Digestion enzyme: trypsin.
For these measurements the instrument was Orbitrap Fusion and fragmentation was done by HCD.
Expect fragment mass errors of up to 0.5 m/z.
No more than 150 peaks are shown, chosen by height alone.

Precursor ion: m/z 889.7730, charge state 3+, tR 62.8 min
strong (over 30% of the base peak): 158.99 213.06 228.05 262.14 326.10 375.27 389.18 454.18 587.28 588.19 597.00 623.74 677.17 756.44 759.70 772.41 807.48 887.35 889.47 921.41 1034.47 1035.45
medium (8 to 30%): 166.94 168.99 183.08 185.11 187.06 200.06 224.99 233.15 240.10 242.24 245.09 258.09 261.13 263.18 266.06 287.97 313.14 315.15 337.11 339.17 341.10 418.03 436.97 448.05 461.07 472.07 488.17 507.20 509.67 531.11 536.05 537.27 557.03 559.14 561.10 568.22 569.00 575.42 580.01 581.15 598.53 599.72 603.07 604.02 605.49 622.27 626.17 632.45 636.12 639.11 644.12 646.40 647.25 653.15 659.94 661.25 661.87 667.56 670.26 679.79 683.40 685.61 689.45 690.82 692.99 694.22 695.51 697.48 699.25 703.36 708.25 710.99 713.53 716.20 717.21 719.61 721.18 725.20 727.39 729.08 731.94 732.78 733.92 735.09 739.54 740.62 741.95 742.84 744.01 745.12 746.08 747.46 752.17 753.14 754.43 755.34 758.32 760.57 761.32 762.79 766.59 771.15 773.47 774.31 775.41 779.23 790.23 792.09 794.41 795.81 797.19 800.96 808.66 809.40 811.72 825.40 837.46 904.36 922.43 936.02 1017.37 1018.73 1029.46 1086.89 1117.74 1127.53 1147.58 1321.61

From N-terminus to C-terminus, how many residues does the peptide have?
Length: 25 residues.

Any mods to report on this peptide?
Nope.

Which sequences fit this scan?
LNIGHSNANITGEQALFDGQPDLKD
Estimated confidence: very high, 99%
Also possible: nothing close

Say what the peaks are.
262.14: y(2), 375.27: y(3), 587.28: y(5), 772.41: y(7), 887.35: y(8), 1034.47: y(9), 1147.58: y(10), 228.05: b(2), 622.27: b(6), 807.48: b(8), 921.41: b(9), 597.00: b(12)^2, 1321.61: b(13), 245.09: y(2)-NH3, 588.19: y(5) iso1, 773.47: y(7) iso1, 808.66: b(8) iso1, 922.43: b(9) iso1, 1035.45: y(9) iso1

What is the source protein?
Transcription factor SPATULA (SPT, Q9FUA4), residues 346 to 370; it is shared, with other genes numbering 3.

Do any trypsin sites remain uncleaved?
1: after K24.

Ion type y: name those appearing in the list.
y2, y3, y5, y7, y8, y9 and y10.

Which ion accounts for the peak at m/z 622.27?
Assignment for m/z 622.27: b(6), i.e. the first 6 residues (LNIGHS), charge 1+.